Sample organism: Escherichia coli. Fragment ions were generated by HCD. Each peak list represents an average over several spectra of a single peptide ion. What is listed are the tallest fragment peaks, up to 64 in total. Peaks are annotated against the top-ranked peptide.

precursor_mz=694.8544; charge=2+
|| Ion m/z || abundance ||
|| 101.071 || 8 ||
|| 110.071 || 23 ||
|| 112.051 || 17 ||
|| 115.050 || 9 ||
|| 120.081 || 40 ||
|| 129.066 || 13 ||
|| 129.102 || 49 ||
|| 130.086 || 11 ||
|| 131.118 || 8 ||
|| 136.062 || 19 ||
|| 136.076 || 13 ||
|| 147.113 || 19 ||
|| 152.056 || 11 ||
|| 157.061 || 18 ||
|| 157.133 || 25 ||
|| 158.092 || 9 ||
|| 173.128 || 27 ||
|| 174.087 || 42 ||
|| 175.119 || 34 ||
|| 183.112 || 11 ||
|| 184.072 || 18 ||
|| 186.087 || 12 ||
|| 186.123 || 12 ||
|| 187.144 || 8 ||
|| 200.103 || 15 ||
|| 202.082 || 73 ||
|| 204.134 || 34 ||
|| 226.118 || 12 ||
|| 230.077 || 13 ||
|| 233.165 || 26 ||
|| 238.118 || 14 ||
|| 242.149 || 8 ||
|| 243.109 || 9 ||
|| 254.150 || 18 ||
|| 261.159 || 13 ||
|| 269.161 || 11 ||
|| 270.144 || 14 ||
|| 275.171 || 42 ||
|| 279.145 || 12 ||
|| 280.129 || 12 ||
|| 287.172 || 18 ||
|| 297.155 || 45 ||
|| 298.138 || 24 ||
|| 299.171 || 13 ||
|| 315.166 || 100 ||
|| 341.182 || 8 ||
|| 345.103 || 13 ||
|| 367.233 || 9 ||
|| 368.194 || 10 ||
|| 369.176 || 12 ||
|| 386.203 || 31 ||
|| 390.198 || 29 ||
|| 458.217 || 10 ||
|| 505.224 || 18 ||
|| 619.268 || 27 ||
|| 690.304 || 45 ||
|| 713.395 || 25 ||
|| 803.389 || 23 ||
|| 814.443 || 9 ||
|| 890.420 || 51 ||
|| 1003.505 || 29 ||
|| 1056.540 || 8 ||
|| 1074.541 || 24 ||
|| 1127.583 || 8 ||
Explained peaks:
101.071	internal AG-CO
129.066	internal AG
129.102	y1-H2O+
130.086	y1-NH3+
147.113	y1+
158.092	internal AN-CO
174.087	a2+
184.072	b2-H2O+
186.087	internal AN
186.123	y2-H2O+
202.082	b2+
204.134	y2+
230.077	internal ND
275.171	y3+
287.172	a3+
297.155	b3-H2O+
298.138	b3-NH3+
299.171	internal LAN
315.166	b3+
345.103	internal NDD
368.194	b4-H2O+
369.176	b4-NH3+
386.203	b4+
390.198	y4+
505.224	y5+
619.268	y6+
690.304	y7+
803.389	y8+
890.420	y9+
1003.505	y10+
1056.540	y11-H2O+
1074.541	y11+
Peptide: NSLALSLANDDAGK
How sure: 99%
Modifications: none
Calculated monoisotopic mass: 1387.6943 Da